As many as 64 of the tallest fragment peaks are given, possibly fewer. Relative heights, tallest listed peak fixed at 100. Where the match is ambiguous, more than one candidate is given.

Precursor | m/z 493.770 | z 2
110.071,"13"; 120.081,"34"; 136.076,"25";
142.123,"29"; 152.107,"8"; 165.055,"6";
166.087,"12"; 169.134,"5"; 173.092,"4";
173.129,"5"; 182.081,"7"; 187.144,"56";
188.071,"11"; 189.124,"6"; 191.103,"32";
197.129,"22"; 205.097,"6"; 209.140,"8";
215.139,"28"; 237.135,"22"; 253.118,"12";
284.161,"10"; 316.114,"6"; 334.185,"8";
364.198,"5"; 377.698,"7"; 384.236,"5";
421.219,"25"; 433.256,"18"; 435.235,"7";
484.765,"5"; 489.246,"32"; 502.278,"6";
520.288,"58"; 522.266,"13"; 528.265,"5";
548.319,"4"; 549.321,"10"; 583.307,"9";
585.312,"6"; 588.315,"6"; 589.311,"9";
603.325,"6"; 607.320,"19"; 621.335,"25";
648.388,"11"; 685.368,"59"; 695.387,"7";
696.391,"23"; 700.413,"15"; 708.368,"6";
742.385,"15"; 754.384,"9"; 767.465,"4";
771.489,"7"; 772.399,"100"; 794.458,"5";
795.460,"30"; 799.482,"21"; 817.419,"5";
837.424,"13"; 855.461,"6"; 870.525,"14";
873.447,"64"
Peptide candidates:
1) ITSPVHVSF [99%]
Modifications: none
Formula: C46H71N11O13
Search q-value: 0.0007
Species: Homo sapiens
Residues the ladder does not order: H6-V7
Peaks accounted for:
110.071,"13" [immonium H]; 120.081,"34" [immonium F]; 136.076,"25" [unassigned];
142.123,"29" [unassigned]; 152.107,"8" [unassigned]; 165.055,"6" [unassigned];
166.087,"12" [y1+]; 169.134,"5" [unassigned]; 173.092,"4" [unassigned];
173.129,"5" [unassigned]; 182.081,"7" [unassigned]; 187.144,"56" [a2+];
188.071,"11" [unassigned]; 189.124,"6" [unassigned]; 191.103,"32" [unassigned];
197.129,"22" [b2-H2O+]; 205.097,"6" [unassigned]; 209.140,"8" [internal-VH-CO];
215.139,"28" [b2+]; 237.135,"22" [internal-VH]; 253.118,"12" [y2+];
284.161,"10" [b3-H2O+]; 316.114,"6" [unassigned]; 334.185,"8" [y6-H2O++];
364.198,"5" [unassigned]; 377.698,"7" [y7-H2O++]; 384.236,"5" [unassigned];
421.219,"25" [internal-SPVH]; 433.256,"18" [internal-PVHV]; 435.235,"7" [unassigned];
484.765,"5" [parent-H2O++]; 489.246,"32" [y4+]; 502.278,"6" [unassigned];
520.288,"58" [internal-PVHVS]; 522.266,"13" [unassigned]; 528.265,"5" [unassigned];
548.319,"4" [unassigned]; 549.321,"10" [unassigned]; 583.307,"9" [unassigned];
585.312,"6" [unassigned]; 588.315,"6" [y5+]; 589.311,"9" [unassigned];
603.325,"6" [unassigned]; 607.320,"19" [unassigned]; 621.335,"25" [unassigned];
648.388,"11" [unassigned]; 685.368,"59" [y6+]; 695.387,"7" [unassigned];
696.391,"23" [unassigned]; 700.413,"15" [unassigned]; 708.368,"6" [unassigned];
742.385,"15" [unassigned]; 754.384,"9" [y7-H2O+]; 767.465,"4" [unassigned];
771.489,"7" [unassigned]; 772.399,"100" [y7+]; 794.458,"5" [unassigned];
795.460,"30" [unassigned]; 799.482,"21" [unassigned]; 817.419,"5" [unassigned];
837.424,"13" [unassigned]; 855.461,"6" [unassigned]; 870.525,"14" [unassigned];
873.447,"64" [y8+]

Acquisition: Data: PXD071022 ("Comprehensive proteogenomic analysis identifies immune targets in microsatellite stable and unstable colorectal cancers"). This one is from Homo sapiens. Digestion protocol: none (no protease). Spectra from Orbitrap Ascend.